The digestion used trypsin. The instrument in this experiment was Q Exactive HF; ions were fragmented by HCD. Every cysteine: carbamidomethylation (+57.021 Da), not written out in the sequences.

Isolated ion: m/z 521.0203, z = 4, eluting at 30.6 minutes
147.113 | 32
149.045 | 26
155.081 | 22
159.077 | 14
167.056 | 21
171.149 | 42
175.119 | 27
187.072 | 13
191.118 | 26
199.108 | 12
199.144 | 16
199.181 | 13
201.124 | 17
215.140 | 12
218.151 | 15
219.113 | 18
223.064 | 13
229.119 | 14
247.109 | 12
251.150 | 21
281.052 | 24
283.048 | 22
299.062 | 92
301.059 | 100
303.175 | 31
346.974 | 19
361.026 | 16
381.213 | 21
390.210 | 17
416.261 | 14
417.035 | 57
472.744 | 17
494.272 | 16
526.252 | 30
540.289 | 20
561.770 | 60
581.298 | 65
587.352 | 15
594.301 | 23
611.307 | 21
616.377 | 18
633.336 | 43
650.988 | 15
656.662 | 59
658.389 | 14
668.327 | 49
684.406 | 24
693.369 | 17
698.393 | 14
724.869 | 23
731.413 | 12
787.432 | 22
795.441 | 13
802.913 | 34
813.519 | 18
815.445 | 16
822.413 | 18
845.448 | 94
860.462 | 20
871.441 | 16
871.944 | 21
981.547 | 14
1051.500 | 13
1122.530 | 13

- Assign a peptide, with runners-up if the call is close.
  - LPEHGVINVAFHRDDYAK (0.99)

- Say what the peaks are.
  * 581.298 = y15³⁺
* 561.770 = y9²⁺
* 656.662 = y17³⁺
* 668.327 = y11²⁺
* 633.336 = b6
* 802.913 = y14²⁺
* 147.113 = y1
* 526.252 = y8²⁺
* 724.869 = y12²⁺
* 871.944 = y15²⁺ 13C
* 611.307 = y10²⁺
* 381.213 = y3
* 860.462 = b8
* 201.124 = y2-NH3
* 871.441 = y15²⁺
* 218.151 = y2
* 1122.530 = y9
* 1051.500 = y8